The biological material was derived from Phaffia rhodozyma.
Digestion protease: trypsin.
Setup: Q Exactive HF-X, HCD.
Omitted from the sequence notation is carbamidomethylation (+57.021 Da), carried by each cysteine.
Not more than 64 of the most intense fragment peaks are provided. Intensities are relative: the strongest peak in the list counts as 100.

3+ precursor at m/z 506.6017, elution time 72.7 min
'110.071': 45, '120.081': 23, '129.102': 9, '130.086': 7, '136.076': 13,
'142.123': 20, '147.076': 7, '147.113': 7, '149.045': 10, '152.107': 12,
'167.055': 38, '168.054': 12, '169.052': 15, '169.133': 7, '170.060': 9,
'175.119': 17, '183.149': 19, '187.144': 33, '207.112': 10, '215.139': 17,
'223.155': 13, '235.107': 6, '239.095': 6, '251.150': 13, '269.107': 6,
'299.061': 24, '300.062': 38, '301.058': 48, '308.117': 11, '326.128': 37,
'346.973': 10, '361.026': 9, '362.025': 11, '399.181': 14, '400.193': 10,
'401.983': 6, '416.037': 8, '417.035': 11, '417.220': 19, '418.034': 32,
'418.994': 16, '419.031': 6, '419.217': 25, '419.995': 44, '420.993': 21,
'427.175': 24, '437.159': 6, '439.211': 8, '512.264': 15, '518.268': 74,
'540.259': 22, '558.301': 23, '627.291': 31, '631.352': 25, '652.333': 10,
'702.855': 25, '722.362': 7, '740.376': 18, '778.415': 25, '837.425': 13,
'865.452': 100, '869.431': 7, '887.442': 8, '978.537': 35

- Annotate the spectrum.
    175.119 y1+
  417.220 y3+
  518.268 y4+
  631.352 y5+
  778.415 y6+
  865.452 y7+
  978.537 y8+
  558.301 y9++
  652.333 y11++
  702.855 y12++
  215.139 b2+
  540.259 b5+
  740.376 b7+
  887.442 b8+
  400.193 y3-NH3+
  722.362 b7-H2O+
  869.431 b8-H2O+
  187.144 a2+
  512.264 a5+
  207.112 SF-CO internal
  223.155 HI-CO internal
  235.107 SF internal
  251.150 HI internal
  269.107 MH internal
  326.128 GMH internal
  427.175 TGMH internal
  439.211 GMHI internal
  110.071 imm H
  120.081 imm F

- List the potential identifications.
  LTGMHISFITNQR [very high]